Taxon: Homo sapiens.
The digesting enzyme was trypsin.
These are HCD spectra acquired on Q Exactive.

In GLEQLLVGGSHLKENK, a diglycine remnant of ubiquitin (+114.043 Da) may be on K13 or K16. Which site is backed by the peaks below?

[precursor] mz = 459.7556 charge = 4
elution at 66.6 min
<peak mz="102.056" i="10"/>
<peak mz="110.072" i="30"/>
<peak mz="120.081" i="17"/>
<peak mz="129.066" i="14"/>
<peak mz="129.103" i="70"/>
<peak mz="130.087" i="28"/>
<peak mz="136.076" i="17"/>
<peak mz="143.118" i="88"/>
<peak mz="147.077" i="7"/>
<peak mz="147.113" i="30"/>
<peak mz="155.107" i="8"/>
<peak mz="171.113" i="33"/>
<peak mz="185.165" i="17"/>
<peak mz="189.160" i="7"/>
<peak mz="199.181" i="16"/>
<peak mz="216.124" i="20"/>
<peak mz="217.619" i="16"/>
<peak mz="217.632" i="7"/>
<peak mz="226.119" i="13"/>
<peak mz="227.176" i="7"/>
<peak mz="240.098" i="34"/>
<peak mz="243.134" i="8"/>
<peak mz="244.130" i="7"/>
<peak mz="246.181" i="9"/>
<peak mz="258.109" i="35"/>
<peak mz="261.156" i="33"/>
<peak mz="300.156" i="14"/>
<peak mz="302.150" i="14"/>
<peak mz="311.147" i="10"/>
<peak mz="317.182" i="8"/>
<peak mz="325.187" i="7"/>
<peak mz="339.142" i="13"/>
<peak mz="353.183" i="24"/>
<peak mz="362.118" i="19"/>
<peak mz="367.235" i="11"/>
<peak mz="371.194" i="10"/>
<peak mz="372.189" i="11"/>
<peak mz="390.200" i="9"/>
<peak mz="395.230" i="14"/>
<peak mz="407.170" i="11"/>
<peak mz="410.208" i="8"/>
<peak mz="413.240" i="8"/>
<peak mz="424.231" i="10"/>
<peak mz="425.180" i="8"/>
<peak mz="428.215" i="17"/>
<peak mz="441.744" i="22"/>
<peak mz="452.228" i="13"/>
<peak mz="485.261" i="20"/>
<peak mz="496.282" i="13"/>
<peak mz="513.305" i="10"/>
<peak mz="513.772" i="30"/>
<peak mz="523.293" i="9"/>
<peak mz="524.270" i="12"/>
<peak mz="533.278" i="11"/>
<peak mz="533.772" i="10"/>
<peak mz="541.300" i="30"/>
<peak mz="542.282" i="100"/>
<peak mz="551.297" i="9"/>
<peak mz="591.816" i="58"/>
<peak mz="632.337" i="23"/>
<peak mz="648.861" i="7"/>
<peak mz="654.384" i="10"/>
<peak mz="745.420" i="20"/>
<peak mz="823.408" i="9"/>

K13 fits y1 at 147.113 and y3 at 390.200; the alternative, K16, fails to. The modification is on K13: GLEQLLVGGSHLK(gg)ENK.

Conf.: 99%
Identified fragments:
542.282,y9^2
143.118,a2
129.103,y1-H2O
591.816,y10^2
258.109,int. EQ
240.098,int. EQ-H2O
261.156,y2
171.113,b2
147.113,y1
541.300,b5
513.772,y8^2
110.072,imm H
130.087,y1-NH3
353.183,int. LEQ-H2O
632.337,y4
441.744,y6^2
745.420,y5
485.261,y7^2
428.215,b4
199.181,int. LL-CO
300.156,b3
339.142,int. GGSH
524.270,b5-NH3
533.278,y9-H2O^2
372.189,y3-H2O
533.772,y9-NH3^2
371.194,int. LEQ
102.056,imm E
513.305,a5
654.384,b6
390.200,y3
523.293,b5-H2O
243.134,int. LE
410.208,b4-H2O
227.176,int. LL
244.130,y2-NH3